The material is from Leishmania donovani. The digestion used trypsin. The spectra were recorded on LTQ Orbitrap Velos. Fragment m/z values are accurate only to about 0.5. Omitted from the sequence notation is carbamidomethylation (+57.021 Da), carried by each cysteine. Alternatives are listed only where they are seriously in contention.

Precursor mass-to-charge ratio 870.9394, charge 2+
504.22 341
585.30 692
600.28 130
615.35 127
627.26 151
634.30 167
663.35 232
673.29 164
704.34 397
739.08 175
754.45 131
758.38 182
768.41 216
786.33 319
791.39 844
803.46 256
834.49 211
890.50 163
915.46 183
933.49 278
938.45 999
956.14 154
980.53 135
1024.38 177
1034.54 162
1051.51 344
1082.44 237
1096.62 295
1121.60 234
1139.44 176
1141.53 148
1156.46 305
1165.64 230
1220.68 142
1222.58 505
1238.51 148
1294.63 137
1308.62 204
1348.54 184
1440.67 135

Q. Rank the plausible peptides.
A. SVNFAGNLFSAESLER, high

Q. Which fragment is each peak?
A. 504.22 is y4, 704.34 is y6, 791.39 is y7, 938.45 is y8, 1051.51 is y9, 1165.64 is y10, 1222.58 is y11, 1440.67 is y13, 803.46 is b8, 615.35 is y5-18, 1034.54 is y9-17, 673.29 is b7-17, 786.33 is b8-17, 933.49 is b9-17

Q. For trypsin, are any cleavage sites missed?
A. No missed sites.

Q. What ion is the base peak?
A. That's y8 at m/z 938.45, in other words the last 8 residues (FSAESLER), charge 1+.

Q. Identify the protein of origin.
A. Paraflagellar rod component, putative (LdCL_360051600, A0A3Q8IWA4), residues 914 to 929; the same sequence is also encoded elsewhere (other genes: 4).